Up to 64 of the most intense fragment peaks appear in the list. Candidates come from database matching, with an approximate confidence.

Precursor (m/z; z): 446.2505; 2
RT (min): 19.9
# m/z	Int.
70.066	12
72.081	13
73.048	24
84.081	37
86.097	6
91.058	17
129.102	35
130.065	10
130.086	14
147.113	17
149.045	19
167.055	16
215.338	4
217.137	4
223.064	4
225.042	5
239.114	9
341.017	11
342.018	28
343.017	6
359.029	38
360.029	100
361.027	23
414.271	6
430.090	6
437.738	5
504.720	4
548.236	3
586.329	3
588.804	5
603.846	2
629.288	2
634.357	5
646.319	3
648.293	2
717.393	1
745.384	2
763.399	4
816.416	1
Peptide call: KEGYPAVK
Posterior probability: 99%
Mods: none; Calculated mass: 890.4862 Da; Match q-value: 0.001; Source protein: [Pyruvate dehydrogenase (acetyl-transferring)] kinase isozyme 3, mitochondrial (Pdk3, Q922H2); Residues whose order the peaks leave open: G3-Y4, P5-A6
Labelled peaks: y1 +K = 147.11; y4 +PAV = 414.27; y6 +GY = 634.36; y7 +E = 763.40; b6 = 646.32; b7 +V = 745.38; y1-H2O = 129.10; y1-NH3 = 130.09; b6-NH3 = 629.29; a7 = 717.39; prec-NH3++ = 437.74; Imm-P = 70.07; Imm-V = 72.08; Imm-K-NH3 = 84.08

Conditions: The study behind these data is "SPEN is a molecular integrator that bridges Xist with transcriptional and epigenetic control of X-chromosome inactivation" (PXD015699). The analysed material came from Mus musculus. The study asks how the Xist-binding protein SPEN mediates gene silencing during X-chromosome loss of activity in mouse embryos and embryonic stem cells. Proteomics after GFP-trap pull-down from nuclear extracts was used to identify protein partners of SPEN's SPOC domain. Sample conditions: material: nuclear extract; extract: GFP-trap immunoprecipitate. Proteolysis: trypsin. Fragment spectra were generated by HCD and measured on Q Exactive HF-X.